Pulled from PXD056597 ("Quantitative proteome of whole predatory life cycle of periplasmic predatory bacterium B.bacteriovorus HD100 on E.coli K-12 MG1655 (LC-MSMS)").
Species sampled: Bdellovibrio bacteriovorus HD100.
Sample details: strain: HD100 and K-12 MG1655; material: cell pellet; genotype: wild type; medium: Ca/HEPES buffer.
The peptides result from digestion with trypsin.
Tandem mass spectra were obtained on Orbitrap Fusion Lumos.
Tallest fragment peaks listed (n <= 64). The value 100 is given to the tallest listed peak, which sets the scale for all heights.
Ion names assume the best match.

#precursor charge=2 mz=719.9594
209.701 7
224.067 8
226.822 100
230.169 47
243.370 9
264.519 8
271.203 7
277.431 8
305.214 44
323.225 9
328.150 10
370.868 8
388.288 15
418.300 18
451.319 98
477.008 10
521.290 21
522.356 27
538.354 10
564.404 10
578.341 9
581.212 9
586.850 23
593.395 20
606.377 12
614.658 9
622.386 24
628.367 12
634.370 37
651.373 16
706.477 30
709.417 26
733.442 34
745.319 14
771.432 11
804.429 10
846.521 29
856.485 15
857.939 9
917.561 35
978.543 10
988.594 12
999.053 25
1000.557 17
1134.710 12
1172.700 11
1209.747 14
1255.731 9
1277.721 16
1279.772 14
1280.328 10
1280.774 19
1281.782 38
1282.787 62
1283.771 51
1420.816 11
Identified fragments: cleaved tag 305.214, y1 451.319, b2 521.290, y2 522.356, y3 593.395, a3 606.377, b3 634.370, y4 706.477, b4 733.442, b5 846.521, b6 917.561, b7 988.594
Proposed peptide: (tmtpro)-SELVLAAK(tmtpro)
Estimated probability: 0.99
Other possibilities: none close
Theoretical neutral mass: 1437.9052 Da
Explained intensity: 34%
From protein: Uncharacterized protein (Bd1279, Q6MNH6)
Location: 73-80
Protein's organism: Bdellovibrio bacteriovorus
Measured neutral mass: 1437.904 Da
Order not fixed by the main ion series: S1-E2